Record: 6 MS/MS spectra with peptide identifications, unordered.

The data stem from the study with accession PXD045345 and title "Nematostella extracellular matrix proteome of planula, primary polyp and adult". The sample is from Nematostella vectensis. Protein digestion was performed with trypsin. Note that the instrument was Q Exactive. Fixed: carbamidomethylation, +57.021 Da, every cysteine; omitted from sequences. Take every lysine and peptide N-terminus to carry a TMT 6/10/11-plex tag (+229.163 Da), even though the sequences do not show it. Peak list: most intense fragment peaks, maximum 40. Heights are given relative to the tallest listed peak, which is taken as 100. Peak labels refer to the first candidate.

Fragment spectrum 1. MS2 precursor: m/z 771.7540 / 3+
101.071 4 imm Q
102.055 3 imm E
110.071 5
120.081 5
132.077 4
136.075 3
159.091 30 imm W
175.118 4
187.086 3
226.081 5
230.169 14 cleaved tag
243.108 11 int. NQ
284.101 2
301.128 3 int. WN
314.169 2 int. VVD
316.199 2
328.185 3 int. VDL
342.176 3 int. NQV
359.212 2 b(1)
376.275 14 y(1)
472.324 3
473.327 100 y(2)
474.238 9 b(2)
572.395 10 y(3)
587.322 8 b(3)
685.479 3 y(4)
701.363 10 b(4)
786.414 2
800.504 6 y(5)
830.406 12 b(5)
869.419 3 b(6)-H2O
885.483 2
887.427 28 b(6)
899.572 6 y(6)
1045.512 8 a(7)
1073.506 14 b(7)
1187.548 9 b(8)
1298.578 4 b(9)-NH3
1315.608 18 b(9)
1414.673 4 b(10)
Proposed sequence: EDINEGWNQVVDLVPK
Probability: 0.99
Other candidates: none close
Modified residues: only the fixed ones; Monoisotopic mass: 2312.2418 Da; Protein match: Alpha-actinin (alpha-actinin, I2G9C5)

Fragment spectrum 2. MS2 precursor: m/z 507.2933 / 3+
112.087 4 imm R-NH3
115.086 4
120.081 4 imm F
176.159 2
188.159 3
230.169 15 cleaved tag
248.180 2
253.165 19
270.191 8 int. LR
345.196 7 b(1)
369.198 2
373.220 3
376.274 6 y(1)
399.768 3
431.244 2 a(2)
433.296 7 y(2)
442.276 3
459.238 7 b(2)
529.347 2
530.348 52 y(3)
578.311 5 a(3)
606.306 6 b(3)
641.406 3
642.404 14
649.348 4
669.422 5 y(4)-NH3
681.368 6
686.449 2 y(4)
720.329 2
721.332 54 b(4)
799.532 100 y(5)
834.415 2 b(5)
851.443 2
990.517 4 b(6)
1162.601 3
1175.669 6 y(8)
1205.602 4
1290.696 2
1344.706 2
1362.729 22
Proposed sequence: DNFDLRPGK
Probability: 0.99
Other candidates: none close
Modified residues: only the fixed ones; Monoisotopic mass: 1518.8560 Da; Protein match: S-adenosylmethionine synthase (NEMVEDRAFT_v1g237177, A7SEP5)

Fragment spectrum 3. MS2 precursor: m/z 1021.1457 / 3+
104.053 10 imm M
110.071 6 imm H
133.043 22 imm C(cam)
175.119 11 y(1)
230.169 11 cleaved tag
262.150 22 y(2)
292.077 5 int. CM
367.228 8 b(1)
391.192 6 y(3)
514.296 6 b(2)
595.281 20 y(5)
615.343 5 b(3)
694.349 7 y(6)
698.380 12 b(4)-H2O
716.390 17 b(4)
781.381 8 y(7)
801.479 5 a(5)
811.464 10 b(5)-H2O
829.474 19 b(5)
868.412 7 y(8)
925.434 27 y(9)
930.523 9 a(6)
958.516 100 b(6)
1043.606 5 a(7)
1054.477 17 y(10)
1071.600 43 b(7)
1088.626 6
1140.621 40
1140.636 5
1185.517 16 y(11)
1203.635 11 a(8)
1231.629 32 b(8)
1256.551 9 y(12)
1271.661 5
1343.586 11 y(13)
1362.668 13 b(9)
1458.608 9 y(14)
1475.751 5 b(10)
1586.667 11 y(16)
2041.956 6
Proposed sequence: HFTTLEICMLGADSAMEGSSVGFESR
Probability: 0.99
Other candidates: none close
Modified residues: only the fixed ones; Monoisotopic mass: 3060.4194 Da; Protein match: Uncharacterized protein (NEMVEDRAFT_v1g243450, A7S7W7)

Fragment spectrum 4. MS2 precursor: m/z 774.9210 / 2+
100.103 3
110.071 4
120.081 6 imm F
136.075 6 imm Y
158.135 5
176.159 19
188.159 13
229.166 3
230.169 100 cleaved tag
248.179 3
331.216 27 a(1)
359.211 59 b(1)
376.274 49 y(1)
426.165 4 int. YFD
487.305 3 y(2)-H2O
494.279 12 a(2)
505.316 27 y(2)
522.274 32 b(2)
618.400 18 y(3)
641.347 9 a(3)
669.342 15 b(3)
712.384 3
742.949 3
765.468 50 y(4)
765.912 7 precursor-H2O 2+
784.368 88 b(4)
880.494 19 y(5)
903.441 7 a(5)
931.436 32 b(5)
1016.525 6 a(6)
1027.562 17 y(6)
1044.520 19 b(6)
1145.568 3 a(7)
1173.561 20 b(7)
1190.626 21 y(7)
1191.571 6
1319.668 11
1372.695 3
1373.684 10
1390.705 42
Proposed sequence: EYFDFLEK
Probability: 0.99
Other candidates: none close
Modified residues: only the fixed ones; Monoisotopic mass: 1547.8277 Da; Protein match: AAA+ ATPase domain-containing protein (NEMVEDRAFT_v1g245829, A7SK91)

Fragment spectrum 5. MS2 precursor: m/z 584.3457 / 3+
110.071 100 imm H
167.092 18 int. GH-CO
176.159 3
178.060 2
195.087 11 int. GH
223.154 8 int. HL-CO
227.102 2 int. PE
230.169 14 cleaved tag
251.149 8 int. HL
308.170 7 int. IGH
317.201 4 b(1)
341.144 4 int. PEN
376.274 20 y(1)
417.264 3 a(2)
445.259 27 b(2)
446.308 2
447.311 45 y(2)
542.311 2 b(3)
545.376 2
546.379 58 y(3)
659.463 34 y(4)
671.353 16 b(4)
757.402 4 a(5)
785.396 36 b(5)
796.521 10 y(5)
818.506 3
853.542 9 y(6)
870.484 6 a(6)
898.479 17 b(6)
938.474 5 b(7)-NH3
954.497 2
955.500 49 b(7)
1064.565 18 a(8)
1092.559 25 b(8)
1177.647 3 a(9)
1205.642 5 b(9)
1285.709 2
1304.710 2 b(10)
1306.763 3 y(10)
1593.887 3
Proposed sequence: SQPENIGHLVAK
Probability: 0.99
Other candidates: none close
Modified residues: only the fixed ones; Monoisotopic mass: 1750.0143 Da; Protein match: Talin (NEMVEDRAFT_v1g159935, A7RL15)

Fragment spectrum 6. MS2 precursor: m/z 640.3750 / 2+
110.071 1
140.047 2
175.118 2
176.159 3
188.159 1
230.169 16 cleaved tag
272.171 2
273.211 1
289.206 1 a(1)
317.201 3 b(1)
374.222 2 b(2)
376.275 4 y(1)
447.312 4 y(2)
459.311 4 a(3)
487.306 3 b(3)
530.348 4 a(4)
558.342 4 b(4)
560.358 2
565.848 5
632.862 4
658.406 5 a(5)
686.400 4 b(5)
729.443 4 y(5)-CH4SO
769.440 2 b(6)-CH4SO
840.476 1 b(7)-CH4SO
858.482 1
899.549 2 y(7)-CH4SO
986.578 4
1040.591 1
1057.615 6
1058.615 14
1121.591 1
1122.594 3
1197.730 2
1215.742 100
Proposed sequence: SGLAQM[Oxidation]AK
Probability: 0.90
Other candidates: none close
Modified residues: oxidation on M6; Monoisotopic mass: 1278.7372 Da; Protein match: pyridoxal 5'-phosphate synthase (glutamine hydrolyzing) (NEMVEDRAFT_v1g194582, A7SXL5)